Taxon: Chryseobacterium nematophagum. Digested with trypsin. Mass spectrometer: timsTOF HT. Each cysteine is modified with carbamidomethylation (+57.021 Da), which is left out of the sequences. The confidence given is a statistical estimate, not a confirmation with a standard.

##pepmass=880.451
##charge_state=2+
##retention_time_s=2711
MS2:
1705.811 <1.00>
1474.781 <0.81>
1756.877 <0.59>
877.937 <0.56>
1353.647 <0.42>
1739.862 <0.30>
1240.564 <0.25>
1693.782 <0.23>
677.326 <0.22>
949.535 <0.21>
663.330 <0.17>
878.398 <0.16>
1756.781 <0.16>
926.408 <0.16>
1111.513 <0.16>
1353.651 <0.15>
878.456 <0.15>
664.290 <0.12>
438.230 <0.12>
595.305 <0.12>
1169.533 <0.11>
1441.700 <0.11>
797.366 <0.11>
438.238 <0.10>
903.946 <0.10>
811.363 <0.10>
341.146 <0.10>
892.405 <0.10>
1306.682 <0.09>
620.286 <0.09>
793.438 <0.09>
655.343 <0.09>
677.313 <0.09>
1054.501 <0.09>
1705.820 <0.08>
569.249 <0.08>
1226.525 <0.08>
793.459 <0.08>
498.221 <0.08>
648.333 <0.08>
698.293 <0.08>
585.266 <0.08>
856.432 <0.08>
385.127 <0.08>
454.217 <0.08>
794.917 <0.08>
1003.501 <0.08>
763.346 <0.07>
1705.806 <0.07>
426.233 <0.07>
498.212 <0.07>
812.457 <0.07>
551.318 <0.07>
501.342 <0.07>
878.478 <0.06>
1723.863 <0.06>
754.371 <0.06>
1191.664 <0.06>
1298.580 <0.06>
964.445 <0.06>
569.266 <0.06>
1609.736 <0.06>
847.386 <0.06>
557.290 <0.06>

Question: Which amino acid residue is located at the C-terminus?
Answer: Residue: lysine (K).

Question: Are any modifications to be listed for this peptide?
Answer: Yes: deamidation on Q8.

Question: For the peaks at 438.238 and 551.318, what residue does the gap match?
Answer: Here the gap is 113.080, a match for leucine or isoleucine (L/I) with its residue mass of 113.084.

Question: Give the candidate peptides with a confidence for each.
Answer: NGNPADLQ(+0.98)GVELIYQK
Posterior probability: 98%

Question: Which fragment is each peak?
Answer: 438.238 y3+ +YQK; 551.318 y4+ +I; 793.438 y6+ +EL; 949.535 y8+ +GV; 1191.664 y10+ +LQ(+0.98); 1306.682 y11+ +D; 1474.781 y13+ +PA; 794.917 y14++ +N; 811.363 b8+

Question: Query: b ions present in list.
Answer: b8.

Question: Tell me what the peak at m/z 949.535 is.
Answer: The peak at m/z 949.535 is assigned to y8+, which represents the last 8 residues (GVELIYQK), charge 1+.